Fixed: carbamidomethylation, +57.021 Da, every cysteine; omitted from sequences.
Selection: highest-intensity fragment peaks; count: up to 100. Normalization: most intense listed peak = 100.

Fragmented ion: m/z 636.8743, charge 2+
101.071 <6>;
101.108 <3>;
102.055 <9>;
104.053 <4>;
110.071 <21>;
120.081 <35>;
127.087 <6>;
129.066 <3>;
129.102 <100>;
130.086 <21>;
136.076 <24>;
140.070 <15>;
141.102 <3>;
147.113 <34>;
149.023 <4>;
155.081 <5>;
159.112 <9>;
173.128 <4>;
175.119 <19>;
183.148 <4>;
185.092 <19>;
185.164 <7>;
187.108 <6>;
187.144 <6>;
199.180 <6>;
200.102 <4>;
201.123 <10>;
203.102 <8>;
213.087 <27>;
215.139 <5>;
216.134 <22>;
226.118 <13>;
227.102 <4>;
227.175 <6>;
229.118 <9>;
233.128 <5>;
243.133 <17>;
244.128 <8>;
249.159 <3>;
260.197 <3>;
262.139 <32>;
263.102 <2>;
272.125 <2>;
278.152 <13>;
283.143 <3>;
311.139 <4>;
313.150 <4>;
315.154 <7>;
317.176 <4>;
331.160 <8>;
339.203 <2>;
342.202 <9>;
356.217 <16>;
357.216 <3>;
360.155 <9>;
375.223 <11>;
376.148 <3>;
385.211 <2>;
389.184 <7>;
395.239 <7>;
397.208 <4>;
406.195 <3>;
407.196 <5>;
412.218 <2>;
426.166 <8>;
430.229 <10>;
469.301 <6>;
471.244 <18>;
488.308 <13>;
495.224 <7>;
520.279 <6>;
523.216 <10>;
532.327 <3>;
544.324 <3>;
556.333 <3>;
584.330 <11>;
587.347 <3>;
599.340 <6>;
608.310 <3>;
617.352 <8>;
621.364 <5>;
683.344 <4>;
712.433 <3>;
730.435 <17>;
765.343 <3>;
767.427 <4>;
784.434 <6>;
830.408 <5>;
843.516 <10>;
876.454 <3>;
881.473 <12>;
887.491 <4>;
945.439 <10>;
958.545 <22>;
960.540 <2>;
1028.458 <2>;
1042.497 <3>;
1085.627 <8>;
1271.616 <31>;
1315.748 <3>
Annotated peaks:
y1: 147.113
y2: 262.139
y3: 375.223
y4: 488.308
y5: 617.352
y6: 730.435
y7: 843.516
y8: 958.545
b2: 187.108
b4: 430.229
y1-H2O: 129.102
y1-NH3: 130.086
y2-H2O: 244.128
y3-H2O: 357.216
y5-H2O: 599.340
b4-H2O: 412.218
b7-H2O: 767.427
a2: 159.112
SKD-H2O internal: 313.150
SKD internal: 331.160
DIL internal: 342.202
ILE internal: 356.217
ILEL internal: 469.301
DILE internal: 471.244
imm(K): 101.108
imm(E): 102.055
Peptide call: VSKDILELIDK (confidence 0.99)
Modified residues: none; Monoisotopic mass: 1271.7337 Da; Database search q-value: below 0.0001; Source protein: 14-3-3 epsilon (Q9U491); Location: 96-106; Taxon: Schistosoma mansoni
Likely also present: ETPDFYIEMK/2 at m/z 636.79, with y2 278.152, y3 407.196, y4 520.279, y5 683.344, y6 830.408, y7 945.439, y8 1042.497

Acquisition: The sample under study is from Schistosoma mansoni. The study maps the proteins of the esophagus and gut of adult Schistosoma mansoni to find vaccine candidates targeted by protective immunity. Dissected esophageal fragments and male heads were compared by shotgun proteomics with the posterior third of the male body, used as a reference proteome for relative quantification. Recorded for this sample: material: male head; time: adult, 45 days after mouse infection; sex: male. The proteins were cleaved with trypsin.